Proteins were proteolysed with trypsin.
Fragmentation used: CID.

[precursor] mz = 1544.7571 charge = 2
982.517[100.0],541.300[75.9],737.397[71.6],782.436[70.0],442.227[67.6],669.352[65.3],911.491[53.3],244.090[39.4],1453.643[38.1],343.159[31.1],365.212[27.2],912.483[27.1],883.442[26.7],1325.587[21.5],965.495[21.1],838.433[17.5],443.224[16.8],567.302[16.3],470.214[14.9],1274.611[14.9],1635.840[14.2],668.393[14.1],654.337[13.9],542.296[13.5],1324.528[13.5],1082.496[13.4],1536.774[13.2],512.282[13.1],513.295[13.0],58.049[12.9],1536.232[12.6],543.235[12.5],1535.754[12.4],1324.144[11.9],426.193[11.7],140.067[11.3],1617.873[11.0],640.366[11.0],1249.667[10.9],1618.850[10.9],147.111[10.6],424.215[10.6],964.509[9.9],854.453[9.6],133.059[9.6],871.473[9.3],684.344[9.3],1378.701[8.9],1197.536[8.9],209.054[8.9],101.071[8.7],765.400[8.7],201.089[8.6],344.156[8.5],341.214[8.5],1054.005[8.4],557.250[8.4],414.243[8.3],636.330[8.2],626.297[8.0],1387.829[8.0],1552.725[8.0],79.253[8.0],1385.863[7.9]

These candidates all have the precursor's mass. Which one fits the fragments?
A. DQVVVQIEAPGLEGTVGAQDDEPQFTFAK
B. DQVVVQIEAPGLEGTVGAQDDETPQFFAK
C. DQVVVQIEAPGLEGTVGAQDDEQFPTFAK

(B)
b and y ions matched in the spectrum: 23 for A, 25 for B and 23 for C.

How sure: 99%
Annotated peaks: 982.517 -> b(9), 541.300 -> b(5), 737.397 -> y(6), 782.436 -> b(7), 442.227 -> b(4), 669.352 -> b(6), 911.491 -> b(8), 244.090 -> b(2), 1453.643 -> y(13), 343.159 -> b(3), 365.212 -> y(3), 1325.587 -> y(11), 965.495 -> b(9)-NH3, 838.433 -> y(7), 1274.611 -> y(24)²⁺, 1635.840 -> b(16), 1082.496 -> y(9), 1536.774 -> b(15), 512.282 -> y(4), 1536.232 -> p-NH3²⁺, 1535.754 -> p-H2O²⁺, 1324.144 -> y(25)²⁺, 1617.873 -> b(16)-H2O, 1249.667 -> b(12), 1618.850 -> b(16)-NH3, 147.111 -> y(1), 424.215 -> b(4)-H2O, 964.509 -> b(9)-H2O, 1378.701 -> b(13), 1197.536 -> y(10), 101.071 -> Imm-Q, 765.400 -> b(7)-NH3, 341.214 -> int. VQI, 1054.005 -> y(20)²⁺, 1552.725 -> y(14)